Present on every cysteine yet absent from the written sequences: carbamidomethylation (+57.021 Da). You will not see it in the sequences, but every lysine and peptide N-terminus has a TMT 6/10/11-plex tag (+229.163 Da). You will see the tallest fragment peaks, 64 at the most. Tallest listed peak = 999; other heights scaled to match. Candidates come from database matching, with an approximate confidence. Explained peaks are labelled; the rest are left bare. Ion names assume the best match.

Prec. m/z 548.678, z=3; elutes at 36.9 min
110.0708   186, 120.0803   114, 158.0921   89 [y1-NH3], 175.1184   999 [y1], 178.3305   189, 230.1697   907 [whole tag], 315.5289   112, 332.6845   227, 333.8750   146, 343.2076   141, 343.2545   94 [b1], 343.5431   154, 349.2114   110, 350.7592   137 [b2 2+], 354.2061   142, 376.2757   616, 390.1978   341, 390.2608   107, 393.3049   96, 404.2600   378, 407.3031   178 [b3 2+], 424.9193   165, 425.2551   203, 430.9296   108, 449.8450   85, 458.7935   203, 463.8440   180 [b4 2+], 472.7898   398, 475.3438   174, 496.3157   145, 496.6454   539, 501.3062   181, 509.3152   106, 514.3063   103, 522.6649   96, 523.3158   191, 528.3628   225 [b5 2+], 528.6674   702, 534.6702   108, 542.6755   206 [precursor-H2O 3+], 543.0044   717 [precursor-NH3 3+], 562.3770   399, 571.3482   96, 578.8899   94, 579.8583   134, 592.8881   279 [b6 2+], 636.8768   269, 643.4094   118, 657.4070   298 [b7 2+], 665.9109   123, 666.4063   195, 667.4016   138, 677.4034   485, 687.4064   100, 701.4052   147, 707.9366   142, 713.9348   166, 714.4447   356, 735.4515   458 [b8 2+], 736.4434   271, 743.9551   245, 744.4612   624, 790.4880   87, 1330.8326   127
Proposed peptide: LKLLEEERR
Conf.: confident, 99%
PTMs: only the fixed ones
Calculated monoisotopic mass: 1643.0136 Da
Explained intensity: 30%
Bond coverage: 8 of 8
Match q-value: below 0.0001
Measured neutral mass: 1643.012 Da

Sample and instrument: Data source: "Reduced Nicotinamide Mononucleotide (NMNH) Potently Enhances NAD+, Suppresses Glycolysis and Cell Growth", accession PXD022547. The sample originates from Homo sapiens. The sample: material: cultured cells. Protease: trypsin. Setup: Orbitrap Fusion Lumos, HCD.